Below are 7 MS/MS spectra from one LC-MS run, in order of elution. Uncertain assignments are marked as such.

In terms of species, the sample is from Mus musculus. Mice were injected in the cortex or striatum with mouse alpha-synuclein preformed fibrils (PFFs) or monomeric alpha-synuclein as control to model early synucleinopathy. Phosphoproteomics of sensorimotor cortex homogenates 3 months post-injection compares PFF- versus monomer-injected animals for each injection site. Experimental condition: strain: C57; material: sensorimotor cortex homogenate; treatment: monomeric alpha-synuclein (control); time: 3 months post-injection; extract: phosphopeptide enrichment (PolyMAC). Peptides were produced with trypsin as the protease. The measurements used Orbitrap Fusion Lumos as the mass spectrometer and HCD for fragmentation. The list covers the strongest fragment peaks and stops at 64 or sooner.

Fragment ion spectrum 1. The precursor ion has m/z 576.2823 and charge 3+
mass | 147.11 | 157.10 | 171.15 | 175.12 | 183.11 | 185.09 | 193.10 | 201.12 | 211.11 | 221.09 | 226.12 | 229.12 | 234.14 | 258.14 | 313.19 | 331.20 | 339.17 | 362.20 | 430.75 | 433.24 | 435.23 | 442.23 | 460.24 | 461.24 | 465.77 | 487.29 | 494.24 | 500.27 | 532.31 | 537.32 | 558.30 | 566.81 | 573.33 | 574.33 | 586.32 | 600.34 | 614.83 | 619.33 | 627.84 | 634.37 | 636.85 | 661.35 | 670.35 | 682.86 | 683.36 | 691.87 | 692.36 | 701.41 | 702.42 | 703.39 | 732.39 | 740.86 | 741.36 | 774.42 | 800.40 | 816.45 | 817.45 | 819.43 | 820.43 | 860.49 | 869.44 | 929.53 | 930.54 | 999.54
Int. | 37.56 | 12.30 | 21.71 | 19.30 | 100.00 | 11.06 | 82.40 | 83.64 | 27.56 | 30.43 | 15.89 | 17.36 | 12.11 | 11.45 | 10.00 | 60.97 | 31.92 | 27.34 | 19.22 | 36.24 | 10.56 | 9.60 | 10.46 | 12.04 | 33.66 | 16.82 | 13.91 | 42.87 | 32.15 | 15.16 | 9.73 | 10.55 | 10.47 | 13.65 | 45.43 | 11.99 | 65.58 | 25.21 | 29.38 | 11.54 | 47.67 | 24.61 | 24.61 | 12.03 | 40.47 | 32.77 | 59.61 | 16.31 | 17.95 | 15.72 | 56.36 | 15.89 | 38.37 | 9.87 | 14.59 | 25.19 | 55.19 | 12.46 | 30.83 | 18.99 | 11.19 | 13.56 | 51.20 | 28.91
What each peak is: 147.11 is y1, 201.12 is a2, 211.11 is b2-18, 229.12 is b2, 258.14 is y2-17, 339.17 is b3-18, 362.20 is y3, 430.75 is y8(2+), 433.24 is y4, 487.29 is y9(2+), 532.31 is y5, 586.32 is y11-98(2+), 636.85 is y12-98(2+), 661.35 is y6, 732.39 is y7, 740.86 is y13-18(2+), 860.49 is y8
Likeliest peptide: EVQTS[+79.9663]ELKAEVASQK (prob. 95%)
Precursor mass error: +3.7 ppm; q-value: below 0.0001; Source protein: Band 4.1-like protein 2 (Epb41l2, O70318); Position in protein: 189-203; Measured neutral mass: 1725.825 Da; Residues the ladder does not order: E1-V2, Q3-E6, S13-Q14
Further peaks fit a co-eluting peptide: GYLDKLEPSK, 2+, precursor 575.31. Ions: 221.09 is b2, 234.14 is y2, 331.20 is y3, 460.24 is y4, 573.33 is y5, 816.45 is y7, 929.53 is y8

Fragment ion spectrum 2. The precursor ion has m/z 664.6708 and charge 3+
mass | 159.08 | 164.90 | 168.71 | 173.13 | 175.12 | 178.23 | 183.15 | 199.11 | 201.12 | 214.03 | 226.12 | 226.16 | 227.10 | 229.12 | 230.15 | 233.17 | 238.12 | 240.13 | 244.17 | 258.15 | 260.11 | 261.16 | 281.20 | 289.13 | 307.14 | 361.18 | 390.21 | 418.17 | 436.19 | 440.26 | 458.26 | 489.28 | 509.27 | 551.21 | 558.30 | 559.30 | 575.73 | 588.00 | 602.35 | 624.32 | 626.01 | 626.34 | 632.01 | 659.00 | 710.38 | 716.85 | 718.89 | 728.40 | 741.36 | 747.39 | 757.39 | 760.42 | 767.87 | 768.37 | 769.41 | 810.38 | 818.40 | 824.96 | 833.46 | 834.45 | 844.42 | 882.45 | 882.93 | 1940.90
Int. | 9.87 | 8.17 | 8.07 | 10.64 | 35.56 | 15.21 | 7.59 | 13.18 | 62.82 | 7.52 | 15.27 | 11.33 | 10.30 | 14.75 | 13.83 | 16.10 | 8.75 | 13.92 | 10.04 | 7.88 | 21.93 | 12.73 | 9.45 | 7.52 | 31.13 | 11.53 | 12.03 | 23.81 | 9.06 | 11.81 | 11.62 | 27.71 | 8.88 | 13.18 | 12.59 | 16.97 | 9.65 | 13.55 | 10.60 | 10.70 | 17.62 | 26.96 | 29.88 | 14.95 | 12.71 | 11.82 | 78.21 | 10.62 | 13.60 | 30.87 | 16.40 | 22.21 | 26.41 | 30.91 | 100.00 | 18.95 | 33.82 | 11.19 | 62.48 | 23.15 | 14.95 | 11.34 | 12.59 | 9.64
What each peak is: 159.08 is internal-SA, 175.12 is y1, 199.11 is internal-TP, 201.12 is a2, 229.12 is b2, 230.15 is internal-KT, 458.26 is b4, 489.28 is y4, 632.01 is parent-98(3+), 718.89 is y14-98(2+), 767.87 is y14(2+), 768.37 is y14(2+) 13C, 769.41 is y15-98(2+), 818.40 is y15(2+), 833.46 is y16-98(2+), 882.45 is y16(2+)
Likeliest peptide: DLKTPRPGS[+79.9663]AESALSVQR (prob. 75%); or DLKTPRPGSAES[+79.9663]ALSVQR (prob. 10%)
Too few site-determining ions to place the modification firmly.
Source protein: Palmitoyltransferase ZDHHC8 (Zdhhc8, Q5Y5T5); Position in protein: 327-344; Measured neutral mass: 1990.991 Da

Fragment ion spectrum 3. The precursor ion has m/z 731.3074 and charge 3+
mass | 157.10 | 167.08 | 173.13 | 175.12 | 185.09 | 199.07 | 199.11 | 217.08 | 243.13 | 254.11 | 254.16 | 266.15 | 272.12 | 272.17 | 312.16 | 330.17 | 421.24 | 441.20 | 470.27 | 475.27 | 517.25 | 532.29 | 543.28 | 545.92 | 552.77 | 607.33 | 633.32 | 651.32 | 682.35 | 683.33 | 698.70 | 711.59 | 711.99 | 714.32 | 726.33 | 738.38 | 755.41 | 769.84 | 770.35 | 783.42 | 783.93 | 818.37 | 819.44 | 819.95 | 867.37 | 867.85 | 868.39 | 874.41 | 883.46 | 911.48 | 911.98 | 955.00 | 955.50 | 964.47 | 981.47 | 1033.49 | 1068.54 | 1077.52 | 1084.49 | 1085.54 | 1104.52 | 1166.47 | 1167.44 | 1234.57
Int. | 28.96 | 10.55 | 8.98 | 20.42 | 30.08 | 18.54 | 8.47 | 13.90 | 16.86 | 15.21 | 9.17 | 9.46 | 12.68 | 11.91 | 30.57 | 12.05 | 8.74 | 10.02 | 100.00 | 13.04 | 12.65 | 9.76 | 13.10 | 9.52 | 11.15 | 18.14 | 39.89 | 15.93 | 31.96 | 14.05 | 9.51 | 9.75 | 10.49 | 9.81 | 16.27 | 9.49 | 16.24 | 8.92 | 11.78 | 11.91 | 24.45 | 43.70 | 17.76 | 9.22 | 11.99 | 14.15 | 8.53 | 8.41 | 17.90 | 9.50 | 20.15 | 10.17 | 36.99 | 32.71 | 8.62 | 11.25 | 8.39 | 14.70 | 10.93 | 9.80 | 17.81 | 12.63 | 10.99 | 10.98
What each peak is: 175.12 is y1, 199.07 is b2-18, 217.08 is b2, 254.11 is internal-PSS-18, 272.12 is internal-PSS, 312.16 is b3-18, 330.17 is b3, 441.20 is b4-18, 470.27 is y4, 517.25 is y9-98(2+), 552.77 is y10-98(2+), 607.33 is y5, 726.33 is y13-98(2+), 738.38 is y6, 769.84 is y14-98(2+), 770.35 is y14-98(2+) 13C, 818.37 is y15-98(2+), 867.37 is y15(2+), 964.47 is y8, 1033.49 is y9-98, 1104.52 is y10-98
Likeliest peptide: ESLEPSSMEAS[+79.9663]PEMHPPTR (prob. 99%)
Precursor mass error: +1.9 ppm; Source protein: Brain-enriched guanylate kinase-associated protein (Begain, Q68EF6); Position in protein: 550-568; Measured neutral mass: 2190.900 Da; Residues the ladder does not order: E1-S2, P5-S11, P12-E13, P16-T18

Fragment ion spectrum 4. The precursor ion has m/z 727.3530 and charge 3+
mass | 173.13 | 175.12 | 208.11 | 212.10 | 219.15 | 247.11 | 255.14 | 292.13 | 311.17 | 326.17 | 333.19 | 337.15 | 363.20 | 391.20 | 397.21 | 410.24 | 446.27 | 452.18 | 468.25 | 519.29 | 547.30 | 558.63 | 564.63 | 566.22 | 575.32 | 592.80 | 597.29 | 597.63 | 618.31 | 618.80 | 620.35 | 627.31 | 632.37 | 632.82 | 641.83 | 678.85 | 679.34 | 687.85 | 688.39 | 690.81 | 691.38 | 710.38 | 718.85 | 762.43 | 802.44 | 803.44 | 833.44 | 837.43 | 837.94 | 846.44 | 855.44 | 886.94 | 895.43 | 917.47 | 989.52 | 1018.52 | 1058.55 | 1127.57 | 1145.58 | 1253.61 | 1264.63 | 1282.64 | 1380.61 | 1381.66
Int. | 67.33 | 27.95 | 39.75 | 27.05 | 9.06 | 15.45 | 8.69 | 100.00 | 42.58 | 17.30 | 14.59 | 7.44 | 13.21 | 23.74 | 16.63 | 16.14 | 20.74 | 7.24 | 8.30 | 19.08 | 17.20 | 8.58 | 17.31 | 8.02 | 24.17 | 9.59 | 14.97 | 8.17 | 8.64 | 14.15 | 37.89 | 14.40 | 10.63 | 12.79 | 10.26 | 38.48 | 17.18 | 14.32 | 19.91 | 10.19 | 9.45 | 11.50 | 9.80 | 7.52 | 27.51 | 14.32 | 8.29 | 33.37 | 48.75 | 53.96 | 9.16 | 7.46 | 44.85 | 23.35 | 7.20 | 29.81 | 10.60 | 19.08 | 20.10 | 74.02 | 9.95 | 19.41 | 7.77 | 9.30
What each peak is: 175.12 is y1, 292.13 is b3, 311.17 is internal-VPN, 363.20 is a4, 391.20 is b4, 410.24 is internal-VPNV, 519.29 is y4, 547.30 is internal-PNVVH, 632.37 is y5, 641.83 is y11-98(2+), 679.34 is y17(3+), 690.81 is y11(2+), 846.44 is b16-98(2+), 895.43 is b16(2+), 989.52 is y8, 1018.52 is y17(2+), 1058.55 is y9-98, 1145.58 is y10-98, 1282.64 is y11-98, 1380.61 is y11
Likeliest peptide: SGFVPNVVHSS[+79.9663]EEVIKSER (prob. 85%); or SGFVPNVVHS[+79.9663]SEEVIKSER (prob. 15%)
Too few site-determining ions to place the modification firmly.
Precursor mass error: +2.8 ppm; Source protein: Ras-related protein Rab-39B (Rab39b, Q8BHC1); Position in protein: 191-209; Measured neutral mass: 2179.037 Da; Residues the ladder does not order: S1-G2, P5-V8, H9-S11, E12-V14, S17-E18

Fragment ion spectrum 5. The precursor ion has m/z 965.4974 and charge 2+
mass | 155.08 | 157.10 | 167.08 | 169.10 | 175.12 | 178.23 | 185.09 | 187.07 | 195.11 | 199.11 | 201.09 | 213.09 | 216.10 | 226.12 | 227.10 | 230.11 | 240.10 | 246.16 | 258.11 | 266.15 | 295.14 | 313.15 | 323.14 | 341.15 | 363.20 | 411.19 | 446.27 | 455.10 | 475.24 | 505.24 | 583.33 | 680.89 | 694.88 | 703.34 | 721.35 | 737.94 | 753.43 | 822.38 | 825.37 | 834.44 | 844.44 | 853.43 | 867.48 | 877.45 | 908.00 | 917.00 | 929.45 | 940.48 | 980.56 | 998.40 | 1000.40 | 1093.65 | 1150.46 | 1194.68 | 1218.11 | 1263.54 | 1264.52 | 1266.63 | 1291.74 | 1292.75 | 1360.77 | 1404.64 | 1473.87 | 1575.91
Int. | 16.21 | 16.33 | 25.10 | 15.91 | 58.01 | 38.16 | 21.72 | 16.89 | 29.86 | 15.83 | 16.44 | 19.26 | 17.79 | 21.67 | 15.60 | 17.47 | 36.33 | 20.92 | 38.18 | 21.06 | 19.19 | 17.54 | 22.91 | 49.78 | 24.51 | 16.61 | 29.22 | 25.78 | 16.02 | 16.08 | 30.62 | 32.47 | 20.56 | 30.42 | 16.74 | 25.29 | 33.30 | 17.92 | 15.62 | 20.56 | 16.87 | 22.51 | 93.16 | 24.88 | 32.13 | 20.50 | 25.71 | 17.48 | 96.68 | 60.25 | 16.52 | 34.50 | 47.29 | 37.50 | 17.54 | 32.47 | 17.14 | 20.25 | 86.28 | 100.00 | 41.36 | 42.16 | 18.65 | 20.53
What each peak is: 175.12 is y1, 230.11 is a2, 240.10 is b2-18, 246.16 is y2, 258.11 is b2, 341.15 is b3-18, 446.27 is y4, 583.33 is y5, 680.89 is y13-98(2+), 753.43 is y7, 867.48 is y8, 980.56 is y9, 1093.65 is y10, 1194.68 is y11, 1291.74 is y12, 1292.75 is y12 13C, 1360.77 is y13-98, 1473.87 is y14-98
Likeliest peptide: EQTLS[+79.9663]PTIINGLHSIAR (prob. 99%)
Precursor mass error: +4.2 ppm; Source protein: Protein transport protein Sec31A (Sec31a, Q3UPL0); Position in protein: 1169-1185; Measured neutral mass: 1928.980 Da; Residues the ladder does not order: E1-Q2, T3-S5, G11-L12, S14-I15

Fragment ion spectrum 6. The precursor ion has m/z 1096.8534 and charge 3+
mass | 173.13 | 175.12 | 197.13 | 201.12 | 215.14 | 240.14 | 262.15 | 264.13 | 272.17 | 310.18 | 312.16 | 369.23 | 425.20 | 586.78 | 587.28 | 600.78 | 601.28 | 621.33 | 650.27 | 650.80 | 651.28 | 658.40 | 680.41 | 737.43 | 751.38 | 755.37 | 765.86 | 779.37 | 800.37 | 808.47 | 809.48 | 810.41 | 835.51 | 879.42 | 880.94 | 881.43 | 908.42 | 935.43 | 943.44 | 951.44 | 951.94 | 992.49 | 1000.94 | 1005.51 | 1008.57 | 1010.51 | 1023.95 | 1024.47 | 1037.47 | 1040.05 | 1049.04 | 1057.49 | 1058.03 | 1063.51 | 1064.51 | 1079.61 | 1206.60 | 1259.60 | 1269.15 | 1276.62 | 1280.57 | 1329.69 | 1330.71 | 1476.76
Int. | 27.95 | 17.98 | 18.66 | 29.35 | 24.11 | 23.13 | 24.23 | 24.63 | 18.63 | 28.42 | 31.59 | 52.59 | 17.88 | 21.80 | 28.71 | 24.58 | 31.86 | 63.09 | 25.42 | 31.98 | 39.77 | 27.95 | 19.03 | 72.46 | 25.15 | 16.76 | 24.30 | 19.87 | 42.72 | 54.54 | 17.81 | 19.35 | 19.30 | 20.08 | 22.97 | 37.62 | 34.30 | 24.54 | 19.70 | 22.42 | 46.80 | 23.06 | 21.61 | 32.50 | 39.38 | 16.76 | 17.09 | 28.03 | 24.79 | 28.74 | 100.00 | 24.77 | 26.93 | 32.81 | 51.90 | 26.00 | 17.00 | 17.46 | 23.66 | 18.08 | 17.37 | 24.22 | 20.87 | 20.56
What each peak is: 173.13 is a2, 201.12 is b2, 310.18 is y2, 312.16 is b3-17, 425.20 is y3, 600.78 is b10-98(2+), 621.33 is y5, 751.38 is b6, 879.42 is y7, 951.44 is b17-98(2+), 951.94 is b17-98(2+) 13C, 992.49 is y8, 1063.51 is y9, 1064.51 is b19-98(2+)
Likeliest peptide: VTQREHS[+79.9663]NEHVTESVADLLALEEPVDYK (prob. 45%); or VTQREHSNEHVTES[+79.9663]VADLLALEEPVDYK (prob. 25%); or VTQREHSNEHVT[+79.9663]ESVADLLALEEPVDYK (prob. 15%)
Too few site-determining ions to place the modification firmly.
Source protein: Sodium-dependent neutral amino acid transporter SLC6A17 (Slc6a17, Q8BJI1); Position in protein: 7-34; Measured neutral mass: 3287.538 Da

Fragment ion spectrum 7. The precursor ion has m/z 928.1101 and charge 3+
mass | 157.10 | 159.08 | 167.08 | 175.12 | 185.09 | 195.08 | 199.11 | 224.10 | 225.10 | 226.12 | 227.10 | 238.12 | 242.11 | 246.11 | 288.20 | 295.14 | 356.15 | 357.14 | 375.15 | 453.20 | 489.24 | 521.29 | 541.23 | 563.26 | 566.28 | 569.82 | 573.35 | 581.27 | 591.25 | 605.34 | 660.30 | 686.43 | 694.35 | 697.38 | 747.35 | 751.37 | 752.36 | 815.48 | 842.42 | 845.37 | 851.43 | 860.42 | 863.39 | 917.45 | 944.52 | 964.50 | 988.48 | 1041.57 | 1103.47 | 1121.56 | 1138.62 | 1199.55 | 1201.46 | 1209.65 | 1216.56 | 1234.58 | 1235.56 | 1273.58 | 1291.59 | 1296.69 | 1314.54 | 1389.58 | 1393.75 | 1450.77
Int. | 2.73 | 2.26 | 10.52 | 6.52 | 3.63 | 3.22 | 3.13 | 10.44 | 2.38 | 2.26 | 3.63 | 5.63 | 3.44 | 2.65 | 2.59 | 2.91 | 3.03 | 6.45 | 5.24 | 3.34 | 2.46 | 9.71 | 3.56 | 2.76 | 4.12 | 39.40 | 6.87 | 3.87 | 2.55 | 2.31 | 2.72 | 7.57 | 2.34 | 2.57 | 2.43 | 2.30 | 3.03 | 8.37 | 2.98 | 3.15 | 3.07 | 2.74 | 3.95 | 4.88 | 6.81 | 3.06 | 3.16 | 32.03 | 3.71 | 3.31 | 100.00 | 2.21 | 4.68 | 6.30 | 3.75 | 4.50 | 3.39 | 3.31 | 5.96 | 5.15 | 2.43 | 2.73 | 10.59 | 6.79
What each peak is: 157.10 is internal-PS-28, 159.08 is b2, 167.08 is internal-PS-18, 175.12 is y1, 185.09 is internal-PS, 199.11 is internal-EP-28, 224.10 is internal-GPS-18, 226.12 is internal-PQ, 227.10 is internal-EP, 242.11 is internal-GPS, 246.11 is b3, 288.20 is y2, 356.15 is internal-PEE, 357.14 is b4-18, 375.15 is b4, 453.20 is internal-PPEE, 521.29 is y8(2+), 541.23 is b6-98, 566.28 is internal-PPEEI, 569.82 is y9(2+), 573.35 is y4, 605.34 is y10(2+), 686.43 is y5, 697.38 is y12(2+), 752.36 is internal-PPEEIW, 815.48 is y6, 863.39 is b9-98, 944.52 is y7, 1041.57 is y8, 1138.62 is y9, 1201.46 is b13-18, 1234.58 is b14-98, 1291.59 is b15-98, 1296.69 is y11, 1314.54 is b14-18, 1389.58 is b15, 1393.75 is y12, 1450.77 is y13
Likeliest peptide: TGSEPS[+79.9663]PPQGGGSLGPSAPPEEIWVLR (prob. 95%); or TGSEPSPPQGGGS[+79.9663]LGPSAPPEEIWVLR (prob. 5%)
Too few site-determining ions to place the modification firmly.
Precursor mass error: +2.7 ppm; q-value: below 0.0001; Source protein: Caskin-1 (Caskin1, Q6P9K8); Position in protein: 353-379; Measured neutral mass: 2781.308 Da; Residues the ladder does not order: T1-G2, P5-L14, W24-V25